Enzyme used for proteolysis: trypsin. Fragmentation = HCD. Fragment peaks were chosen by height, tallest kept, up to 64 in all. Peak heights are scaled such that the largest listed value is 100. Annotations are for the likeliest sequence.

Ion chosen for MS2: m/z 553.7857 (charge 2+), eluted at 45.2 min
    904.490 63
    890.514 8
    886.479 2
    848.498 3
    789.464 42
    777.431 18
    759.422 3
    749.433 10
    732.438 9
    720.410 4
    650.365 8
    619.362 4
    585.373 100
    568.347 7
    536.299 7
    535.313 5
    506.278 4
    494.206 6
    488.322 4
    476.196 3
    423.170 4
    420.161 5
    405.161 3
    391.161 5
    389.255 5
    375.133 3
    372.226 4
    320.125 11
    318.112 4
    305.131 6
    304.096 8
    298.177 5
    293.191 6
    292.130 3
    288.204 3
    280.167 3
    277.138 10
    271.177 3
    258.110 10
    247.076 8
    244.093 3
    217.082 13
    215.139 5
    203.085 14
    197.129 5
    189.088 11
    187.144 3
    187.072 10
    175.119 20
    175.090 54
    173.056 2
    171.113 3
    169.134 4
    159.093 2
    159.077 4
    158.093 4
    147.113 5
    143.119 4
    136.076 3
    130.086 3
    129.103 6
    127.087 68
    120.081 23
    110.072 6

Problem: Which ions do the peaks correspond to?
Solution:
585.37: y5
904.49: y8
175.09: a2
789.46: y7
120.08: imm. F
175.12: y1
203.09: b2
320.13: int(DGF)
732.44: y6
304.10: int(MDG)
247.08: int(MD)
568.35: y5-NH3
293.19: y5++
298.18: int(PVT)
215.14: int(TI)
197.13: int(PV)
389.26: y3
169.13: int(PV-CO)
372.23: y3-NH3
318.11: b3
158.09: y1-NH3
488.32: y4
187.14: int(TI-CO)
288.20: y2
375.13: b4
280.17: int(PVT-H2O)
271.18: y2-NH3
886.48: y8-H2O
173.06: int(DG)

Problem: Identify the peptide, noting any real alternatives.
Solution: AMDGFPVTIR 99%

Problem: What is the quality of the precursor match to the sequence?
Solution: Theory gives m/z 553.7868; the error is then -2.0 ppm.

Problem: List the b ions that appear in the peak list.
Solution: b2, b3 and b4.

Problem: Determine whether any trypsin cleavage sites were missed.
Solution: Missed cleavages: none.